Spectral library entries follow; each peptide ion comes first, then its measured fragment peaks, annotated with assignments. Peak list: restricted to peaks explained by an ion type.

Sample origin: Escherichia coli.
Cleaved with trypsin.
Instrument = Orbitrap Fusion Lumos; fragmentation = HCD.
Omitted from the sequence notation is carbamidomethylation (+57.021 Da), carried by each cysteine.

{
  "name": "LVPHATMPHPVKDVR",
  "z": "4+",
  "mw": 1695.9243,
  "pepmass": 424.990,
  "peakList": [[185.165,44,"a2"],[209.104,3,"internal-HA"],[213.160,15,"b2"],[235.120,20,"internal-PH"],[274.188,40,"y2"],[357.220,10,"y6++"],[371.952,8,"y13++++"],[372.203,5,"y13++++ 13C"],[463.249,15,"y12+++"],[474.276,5,"y8++"],[495.600,100,"y13+++"],[517.312,3,"y4"],[528.622,2,"y14+++"],[590.320,4,"y10++"],[616.380,3,"y5"],[616.835,2,"y11-H2O++"],[625.839,13,"y11++"],[694.369,6,"y12++"],[713.433,19,"y6"],[947.546,3,"y8"]]
}
Match confidence: confident, 99%

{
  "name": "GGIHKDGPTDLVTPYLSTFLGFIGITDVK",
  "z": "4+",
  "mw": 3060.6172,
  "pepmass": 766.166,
  "peakList": [[246.182,6,"y2"],[361.209,10,"y3"],[462.257,14,"y4"],[555.628,9,"b16+++"],[575.341,13,"y5"],[595.813,11,"b12++"],[632.363,56,"y6"],[637.332,4,"b13-H2O++"],[646.337,17,"b13++"],[705.039,14,"b20+++"],[724.046,8,"b21+++"],[745.447,19,"y7"],[773.068,8,"b22+++"],[776.396,30,"b15++"],[810.763,7,"b23+++"],[823.933,5,"b16-H2O++"],[829.772,5,"b24+++"],[832.938,19,"b16++"],[876.455,9,"b17++"],[892.516,22,"y8"],[917.973,30,"b18-H2O++"],[926.978,15,"b18++"],[949.537,100,"y9"],[991.506,7,"b19-H2O++"],[1000.512,29,"b19++"],[1057.056,4,"b20++"],[1062.622,30,"y10"],[1085.566,23,"b21++"],[1159.099,16,"b22++"],[1190.618,5,"b12"],[1209.691,10,"y11"],[1291.666,4,"b13"],[1292.671,5,"b13 13C"]]
}
Match confidence: confident, 99%